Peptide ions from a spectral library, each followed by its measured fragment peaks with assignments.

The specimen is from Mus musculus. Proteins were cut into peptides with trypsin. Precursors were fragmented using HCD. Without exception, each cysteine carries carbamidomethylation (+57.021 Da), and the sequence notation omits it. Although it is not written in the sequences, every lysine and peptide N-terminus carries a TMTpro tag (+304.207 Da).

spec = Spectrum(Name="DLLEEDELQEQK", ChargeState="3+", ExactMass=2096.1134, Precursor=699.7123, m_z=[120.081, 175.119, 185.056, 197.128, 199.108, 215.139, 225.123, 227.066, 240.098, 241.082, 242.150, 245.077, 258.108, 259.092, 305.214, 320.225, 326.135, 338.098, 349.241, 356.109, 374.119, 374.185, 382.699, 388.230, 388.288, 409.738, 420.241, 451.320, 452.752, 533.326, 534.285, 545.244, 561.369, 562.352, 579.378, 645.428, 646.409, 681.354, 690.411, 708.421, 759.879, 764.390, 774.448, 775.452, 782.401, 801.441, 818.467, 819.453, 836.480, 863.384, 877.473, 895.484, 904.494, 949.562, 992.425, 1001.510, 1008.566, 1019.521, 1089.479, 1120.569, 1130.554, 1147.558, 1148.564, 1261.649], RelativeIntensity=[6, 4, 5, 5, 4, 5, 5, 12, 9, 17, 10, 33, 11, 8, 6, 8, 4, 5, 10, 16, 16, 6, 10, 7, 6, 13, 17, 69, 5, 30, 7, 10, 6, 25, 50, 8, 69, 7, 15, 64, 5, 17, 4, 69, 15, 4, 7, 23, 27, 11, 5, 23, 35, 5, 7, 5, 7, 49, 54, 10, 5, 5, 100, 28], assignment=["", "", "", "", "", "", "", "int ED-H2O", "int QE-H2O", "int EE-H2O", "int LQ", "int ED", "int QE", "int EE", "tag ion", "", "", "", "", "int EED-H2O", "int EED", "", "", "", "", "y4-H2O^2", "b1", "y1", "", "b2", "", "", "y2-H2O", "y2-NH3", "y2", "", "b3", "", "y3-H2O", "y3", "", "", "", "b4", "", "", "y4-H2O", "y4-NH3", "y4", "", "", "", "b5", "y5", "", "b6-H2O", "", "b6", "", "a7", "b7-H2O", "", "b7", "b8"])
Confidence in the match: confident, 99%

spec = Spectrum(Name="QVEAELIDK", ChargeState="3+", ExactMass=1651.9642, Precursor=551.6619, m_z=[136.076, 155.081, 173.092, 175.119, 183.076, 184.060, 197.128, 199.181, 201.087, 201.123, 215.139, 227.093, 227.176, 229.118, 230.170, 232.177, 233.180, 243.134, 266.675, 305.214, 312.119, 314.171, 330.130, 331.196, 340.219, 342.203, 366.714, 388.288, 431.236, 433.273, 444.293, 450.317, 451.320, 504.347, 532.342, 548.337, 557.377, 565.344, 566.316, 566.346, 576.332, 589.283, 619.307, 619.808, 633.389, 660.381, 661.384, 678.428, 679.431, 703.406, 704.423, 720.440, 731.418, 732.421, 792.515, 833.470, 843.454, 860.462, 861.463, 921.558, 932.441, 946.555, 973.546, 974.548], RelativeIntensity=[7, 1, 1, 2, 2, 1, 1, 6, 13, 2, 2, 1, 2, 3, 2, 1, 2, 1, 1, 3, 2, 1, 1, 11, 2, 1, 11, 3, 6, 14, 6, 1, 32, 1, 17, 2, 5, 4, 2, 97, 1, 2, 2, 2, 1, 1, 35, 2, 38, 1, 2, 3, 1, 29, 7, 5, 2, 4, 100, 1, 2, 2, 1, 34], assignment=["", "", "int EA-CO", "", "int EA-H2O", "", "", "int LI-CO", "int EA", "int VE-CO", "int EL-CO", "", "int LI", "int VE", "", "", "", "int EL", "", "tag ion", "int EAE-H2O", "int AEL", "int EAE", "", "y3^2", "int LID", "", "", "", "b1", "", "", "y1", "a2", "b2", "y2-H2O", "", "", "", "y2", "", "", "", "", "a3", "", "b3", "", "y3", "", "a4", "", "", "b4", "y4", "a5", "b5-H2O", "", "b5", "y5", "", "a6", "", "b6"])
Confidence in the match: confident, 99%

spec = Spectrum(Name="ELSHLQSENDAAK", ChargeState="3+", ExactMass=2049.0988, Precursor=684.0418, m_z=[197.103, 216.098, 230.170, 242.150, 251.150, 262.151, 305.214, 363.217, 372.222, 377.215, 386.220, 428.766, 434.258, 442.762, 451.278, 451.320, 492.795, 506.791, 522.358, 541.303, 547.341, 550.307, 557.183, 593.395, 605.823, 606.379, 614.829, 616.364, 633.372, 634.373, 671.850, 678.037, 678.366, 708.421, 720.356, 720.851, 729.363, 743.438, 753.422, 764.881, 771.432, 800.400, 822.464, 856.519, 873.452, 884.517, 933.495, 936.481, 939.483, 944.490, 944.992, 945.489, 946.996, 951.507, 1012.571, 1020.526, 1021.512, 1038.539, 1104.625, 1105.638, 1148.584, 1149.570, 1166.597, 1279.682], RelativeIntensity=[6, 7, 10, 11, 8, 15, 10, 7, 45, 32, 100, 13, 21, 54, 22, 83, 13, 88, 87, 29, 25, 29, 6, 74, 26, 8, 22, 24, 6, 93, 25, 13, 32, 51, 9, 15, 72, 20, 15, 36, 90, 9, 62, 8, 6, 40, 9, 7, 7, 10, 16, 21, 15, 28, 14, 7, 13, 82, 7, 15, 8, 18, 28, 9], assignment=["", "int QS", "", "int LQ", "int HL", "", "tag ion", "", "", "b4-H2O^2", "b4^2", "", "b1", "b5^2", "", "y1", "", "b6^2", "y2", "b7-H2O^2", "b2", "b7^2", "", "y3", "b8-H2O^2", "a3", "b8^2", "b3-H2O", "", "b3", "b9^2", "parent-H2O^3", "parent-NH3^3", "y4", "b10-H2O^2", "b10-NH3^2", "b10^2", "a4", "b4-H2O", "b11^2", "b4", "b12^2", "y5", "a5", "", "b5", "y6-H2O", "", "", "", "", "", "", "y6", "b6", "y7-H2O", "y7-NH3", "y7", "", "", "y8-H2O", "y8-NH3", "y8", "y9"])
Confidence in the match: confident, 99%

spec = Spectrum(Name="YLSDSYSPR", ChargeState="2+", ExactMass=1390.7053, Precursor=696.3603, m_z=[136.076, 136.732, 136.843, 140.082, 158.092, 175.119, 212.139, 230.170, 232.177, 233.180, 255.145, 272.172, 305.214, 324.167, 342.177, 359.203, 420.241, 440.283, 451.320, 468.278, 491.278, 522.267, 549.283, 579.287, 581.362, 591.287, 596.316, 609.299, 613.345, 668.392, 675.347, 678.404, 681.356, 687.353, 724.326, 783.421, 811.356, 852.441, 870.452, 900.485, 901.492, 924.441, 972.526, 1005.524, 1015.508, 1033.516, 1087.502, 1092.547, 1102.541, 1120.548, 1159.535, 1162.545, 1200.559, 1201.569, 1213.555, 1216.562, 1218.564, 1229.572, 1230.573, 1231.574, 1234.583, 1236.592, 1259.572, 1260.577], RelativeIntensity=[13, 2, 5, 4, 4, 11, 2, 6, 3, 5, 23, 10, 6, 2, 6, 3, 5, 5, 3, 15, 3, 3, 4, 3, 8, 3, 2, 75, 5, 3, 2, 3, 8, 9, 4, 34, 8, 5, 9, 3, 6, 12, 13, 3, 4, 8, 6, 3, 3, 13, 7, 6, 3, 4, 9, 4, 4, 6, 56, 100, 38, 29, 4, 7], assignment=["imm(Y)", "", "", "", "y1-NH3", "y1", "", "", "", "", "y2-NH3", "y2", "tag ion", "", "y3-NH3", "y3", "", "a1", "", "b1", "", "y4", "", "", "b2", "y5-H2O", "", "y5", "", "b3", "", "", "", "parent-H2O^2", "y6", "b4", "y7", "b5-H2O", "b5", "", "", "y8", "", "a6", "b6-H2O", "b6", "", "a7", "b7-H2O", "b7", "", "", "", "", "", "", "", "", "", "", "", "", "", ""])
Confidence in the match: confident, 99%